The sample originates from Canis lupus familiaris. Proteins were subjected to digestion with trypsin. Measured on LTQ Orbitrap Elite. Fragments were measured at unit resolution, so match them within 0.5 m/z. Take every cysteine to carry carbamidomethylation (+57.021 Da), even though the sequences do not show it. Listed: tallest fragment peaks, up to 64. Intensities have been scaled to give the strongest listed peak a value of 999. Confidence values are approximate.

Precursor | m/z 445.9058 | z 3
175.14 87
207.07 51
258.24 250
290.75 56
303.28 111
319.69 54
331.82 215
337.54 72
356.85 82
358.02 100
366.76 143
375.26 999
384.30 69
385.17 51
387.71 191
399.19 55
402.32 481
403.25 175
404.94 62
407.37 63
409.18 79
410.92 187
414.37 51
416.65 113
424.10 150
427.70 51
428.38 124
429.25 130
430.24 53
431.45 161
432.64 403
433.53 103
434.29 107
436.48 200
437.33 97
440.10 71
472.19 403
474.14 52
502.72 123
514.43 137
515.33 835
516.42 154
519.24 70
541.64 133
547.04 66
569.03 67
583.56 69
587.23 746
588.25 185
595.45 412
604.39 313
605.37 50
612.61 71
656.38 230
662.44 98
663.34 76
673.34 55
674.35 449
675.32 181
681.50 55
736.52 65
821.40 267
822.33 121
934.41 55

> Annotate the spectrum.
{"303.28": "y2 +RK", "402.32": "y3 +V", "515.33": "y4 +L", "662.44": "y5 +F", "331.82": "y5^2", "375.26": "y6^2 +S", "432.64": "y7^2 +D", "472.19": "b4", "587.23": "b5 +D", "674.35": "b6 +S", "821.40": "b7 +F", "934.41": "b8 +L", "595.45": "b10^2 +VR", "384.30": "y3-H2O", "258.24": "y4^2 or a2", "403.25": "y3+i", "516.42": "y4+i", "588.25": "b5+i", "675.32": "b6+i", "822.33": "b7+i"}

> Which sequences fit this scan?
READDSFLVRK
Estimated confidence: 0.99